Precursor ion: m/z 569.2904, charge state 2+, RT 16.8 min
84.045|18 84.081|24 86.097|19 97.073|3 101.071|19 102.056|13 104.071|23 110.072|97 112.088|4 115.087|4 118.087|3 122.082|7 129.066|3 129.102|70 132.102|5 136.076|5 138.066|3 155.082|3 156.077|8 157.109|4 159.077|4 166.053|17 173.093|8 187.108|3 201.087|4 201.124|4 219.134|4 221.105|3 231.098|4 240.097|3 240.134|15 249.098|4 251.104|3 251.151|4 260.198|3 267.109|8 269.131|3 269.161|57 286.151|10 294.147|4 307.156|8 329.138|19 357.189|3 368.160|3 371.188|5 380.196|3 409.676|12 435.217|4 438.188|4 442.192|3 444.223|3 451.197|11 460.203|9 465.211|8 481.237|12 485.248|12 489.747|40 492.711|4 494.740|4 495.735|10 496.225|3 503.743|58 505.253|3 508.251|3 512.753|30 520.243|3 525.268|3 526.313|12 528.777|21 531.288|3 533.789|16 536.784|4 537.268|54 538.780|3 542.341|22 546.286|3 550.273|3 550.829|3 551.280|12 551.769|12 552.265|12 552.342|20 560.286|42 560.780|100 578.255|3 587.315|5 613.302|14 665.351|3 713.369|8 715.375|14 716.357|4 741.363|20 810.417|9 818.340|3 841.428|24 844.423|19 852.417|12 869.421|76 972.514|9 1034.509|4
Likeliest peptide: REAQQQQHL, near certain
Modified residues: none | Elemental formula: C46H76N18O16 | Monoisotopic mass: 1136.5687 Da | Explained intensity: 48% | Species: Homo sapiens | Neutral mass: 1136.566 Da | Order not fixed by the main ion series: R1-E2
Interpreted peaks: 84.045 imm(E-H2O) | 86.097 imm(L/I) | 101.071 imm(Q) | 102.056 imm(E) | 110.072 imm(H) | 112.088 imm(R-NH3) | 132.102 y1 | 173.093 internal EA-CO | 201.087 internal EA | 251.151 y2-H2O | 269.161 y2 | 286.151 b2 | 307.156 b5^2 | 357.189 b3 | 371.188 b6^2 | 380.196 y3-NH3 | 435.217 b7^2 | 485.248 b4 | 494.740 b8-H2O^2 | 503.743 b8^2 | 508.251 y4-NH3 | 560.286 parent-H2O^2 | 560.780 parent-NH3^2 | 613.302 b5 | 713.369 a6 | 741.363 b6 | 841.428 a7 | 869.421 b7

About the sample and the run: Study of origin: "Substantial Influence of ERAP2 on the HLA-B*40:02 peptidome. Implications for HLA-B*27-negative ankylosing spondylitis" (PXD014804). Sample from Homo sapiens. Experimental condition: strain: HMy2.C1R transfected with HLA-B*40:02; material: B lymphoblastoid cells; extract: HLA class I-bound peptides (W6/32 immunoaffinity, acid elution). The samples were not digested with a protease. Mass spectrometer: Q Exactive. Fragmentation method: HCD.